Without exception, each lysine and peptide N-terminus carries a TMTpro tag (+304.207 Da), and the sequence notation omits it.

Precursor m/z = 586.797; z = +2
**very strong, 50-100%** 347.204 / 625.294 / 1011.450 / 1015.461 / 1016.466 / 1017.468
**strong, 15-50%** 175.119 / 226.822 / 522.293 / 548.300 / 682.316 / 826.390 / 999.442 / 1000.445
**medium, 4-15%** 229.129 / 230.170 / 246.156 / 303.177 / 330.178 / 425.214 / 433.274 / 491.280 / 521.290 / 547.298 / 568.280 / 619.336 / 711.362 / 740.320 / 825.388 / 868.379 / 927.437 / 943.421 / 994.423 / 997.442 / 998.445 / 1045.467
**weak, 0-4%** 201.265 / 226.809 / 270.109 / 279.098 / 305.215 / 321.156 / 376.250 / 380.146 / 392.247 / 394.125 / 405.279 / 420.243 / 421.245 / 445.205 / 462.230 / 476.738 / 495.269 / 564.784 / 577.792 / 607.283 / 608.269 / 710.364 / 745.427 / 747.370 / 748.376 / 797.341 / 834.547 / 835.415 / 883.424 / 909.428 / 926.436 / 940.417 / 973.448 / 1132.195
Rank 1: QDYDTAR - 99%
Mods: only the fixed ones
Theoretical neutral mass: 1171.5794 Da
Backbone bonds with an ion: 6 of 6
Neutral mass: 1171.579 Da
Stretches of unproven order: none
Fragment assignments: 175.119 is y1+, 246.156 is y2+, 347.204 is y3+, 462.230 is y4+, 625.294 is y5+, 740.320 is y6+, 433.274 is b1+, 548.300 is b2+, 711.362 is b3+, 826.390 is b4+, 927.437 is b5+, 229.129 is y2-NH3+, 330.178 is y3-NH3+, 445.205 is y4-NH3+, 607.283 is y5-H2O+, 608.269 is y5-NH3+, 909.428 is b5-H2O+, 405.279 is a1+, 577.792 is parent-H2O++, 380.146 is int YDT, 394.125 is int DYD, 305.215 is whole tag

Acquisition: Digestion was done with trypsin. The instrument in this experiment was Orbitrap Fusion Lumos.